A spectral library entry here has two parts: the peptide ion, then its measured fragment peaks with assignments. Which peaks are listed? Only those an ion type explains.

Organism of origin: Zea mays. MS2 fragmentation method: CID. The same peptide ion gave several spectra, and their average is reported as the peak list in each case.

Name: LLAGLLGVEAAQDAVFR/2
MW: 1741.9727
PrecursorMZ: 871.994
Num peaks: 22
298.206 7 b3
322.181 18 y2
440.315 43 a5
468.310 68 b5
492.282 22 y4
553.397 33 a6
581.394 43 b6
607.313 12 y5
610.413 10 a7
638.414 27 b7
735.369 26 y6
737.480 29 b8
758.895 12 y15^2
759.404 13 y15^2 iso1
806.403 31 y7
862.978 6 prec-H2O^2
866.521 18 b9
877.442 58 y8
1006.482 93 y9
1105.545 35 y10
1162.571 100 y11
1275.652 33 y12
Certainty: 99%

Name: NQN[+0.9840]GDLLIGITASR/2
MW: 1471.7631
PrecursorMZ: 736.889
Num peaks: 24
243.105 10 b2
333.181 8 y3
434.228 35 y4
530.178 10 b5
547.310 9 y5
604.332 100 y6
626.234 12 b6-NH3
643.261 12 b6
670.849 10 y13-H2O^2
671.352 11 y13-NH3^2
679.859 21 y13^2
717.415 84 y7
728.359 34 prec-NH3^2
739.317 18 b7-NH3
756.339 21 b7
830.499 50 y8
851.418 6 b8-H2O
852.406 15 b8-NH3
869.424 14 b8
943.583 16 y9
1039.533 6 b10
1058.606 10 y10
1115.628 9 y11
1230.654 39 y12
Certainty: 99%

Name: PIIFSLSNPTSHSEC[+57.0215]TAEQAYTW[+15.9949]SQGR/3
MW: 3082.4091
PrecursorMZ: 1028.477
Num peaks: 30
211.143 18 b2
324.219 27 b3
443.293 9 a4
447.223 14 y4
471.289 9 b4
540.305 11 b5-H2O
631.284 100 y5-H2O
649.294 16 y5
653.391 12 b6-H2O
671.399 20 b6
750.346 23 y6
835.885 13 b15^2
872.478 10 b8
895.381 6 y15^2
896.408 7 y7-NH3
913.412 32 y7
921.939 9 b17^2
966.430 4 y8-H2O
984.437 13 y8
1022.792 36 prec-NH3^3
1085.994 34 b20^2
1106.458 12 y19^2
1112.497 14 y9
1163.479 9 y20^2
1167.518 12 b21^2
1218.058 12 b22^2
1241.545 8 y10
1307.062 20 y23^2
1380.572 8 y24^2
1437.136 10 y25^2
Certainty: 99%

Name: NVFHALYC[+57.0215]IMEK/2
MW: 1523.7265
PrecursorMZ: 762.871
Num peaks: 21
361.181 32 b3
407.194 24 y3
498.238 44 b4
503.226 19 b8^2
569.276 73 b5
582.773 69 y9^2
654.357 45 a6
656.305 97 y10^2
656.807 100 y10^2 iso1
680.301 28 y5
682.357 43 b6
753.850 24 prec-H2O^2
754.349 55 prec-NH3^2
843.361 57 y6
845.414 37 b7
956.446 48 y7
1005.451 32 b8
1027.484 94 y8
1118.533 30 b9
1164.540 46 y9
1311.612 20 y10
Certainty: 99%

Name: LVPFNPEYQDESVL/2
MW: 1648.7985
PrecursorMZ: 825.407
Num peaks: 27
231.166 18 y2
314.092 34 internal DES-H2O
332.104 17 internal DES
407.148 10 internal YQD
457.274 12 b4
460.159 12 internal QDES
518.220 9 internal PEYQ
543.321 11 a5
554.292 10 b5-NH3
571.315 100 b5
585.259 57 internal PFNPE
633.243 28 internal PEYQD
668.369 11 b6
690.319 25 y6
748.320 50 internal PFNPEY
762.283 40 internal PEYQDE
797.410 48 b7
853.381 18 y7
960.468 51 b8
1061.466 12 y9-H2O
1079.474 44 y9
1088.528 36 b9
1203.550 17 b10
1332.599 13 b11
1333.600 18 b11 iso1
1401.612 38 b12-H2O
1419.625 29 b12
Certainty: 99%